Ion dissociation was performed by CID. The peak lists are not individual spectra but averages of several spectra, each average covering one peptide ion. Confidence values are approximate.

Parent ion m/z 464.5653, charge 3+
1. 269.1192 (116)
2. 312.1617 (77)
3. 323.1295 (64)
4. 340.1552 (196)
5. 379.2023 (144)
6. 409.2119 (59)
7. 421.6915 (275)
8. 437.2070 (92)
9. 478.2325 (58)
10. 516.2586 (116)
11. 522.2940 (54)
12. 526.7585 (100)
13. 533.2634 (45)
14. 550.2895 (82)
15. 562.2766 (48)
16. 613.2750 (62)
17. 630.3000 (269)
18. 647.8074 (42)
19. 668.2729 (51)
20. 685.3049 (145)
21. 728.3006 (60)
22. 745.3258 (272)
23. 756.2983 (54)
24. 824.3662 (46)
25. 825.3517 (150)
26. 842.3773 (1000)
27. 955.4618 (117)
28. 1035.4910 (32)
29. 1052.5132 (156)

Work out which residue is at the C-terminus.
Arginine, written R.

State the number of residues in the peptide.
13 residues.

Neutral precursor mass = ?
A neutral mass of 1390.674 Da follows from (m/z − 1.00728) × 3.

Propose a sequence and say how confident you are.
PGNAPLPDNHGFR [near certain, 99%]

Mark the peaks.
b(3) = 269.1192, a(4) = 312.1617, b(4)-NH3 = 323.1295, b(4) = 340.1552, y(3) = 379.2023, a(5) = 409.2119, y(7)^2+ = 421.6915, b(5) = 437.2070, y(8)^2+ = 478.2325, y(4) = 516.2586, a(6) = 522.2940, y(9)^2+ = 526.7585, b(6)-NH3 = 533.2634, b(6) = 550.2895, y(10)^2+ = 562.2766, y(5)-NH3 = 613.2750, y(5) = 630.3000, y(12)^2+ = 647.8074, internal-PDNHGF = 668.2729, y(6)-NH3 = 728.3006, y(6) = 745.3258, y(7)-H2O = 824.3662, y(7)-NH3 = 825.3517, y(7) = 842.3773, y(8) = 955.4618, y(9)-NH3 = 1035.4910, y(9) = 1052.5132

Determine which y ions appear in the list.
y3, y4, y5, y6, y7, y8, y9, y10 and y12.

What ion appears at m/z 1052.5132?
m/z 1052.5132 is y(9): the last 9 residues (PLPDNHGFR), charge 1+.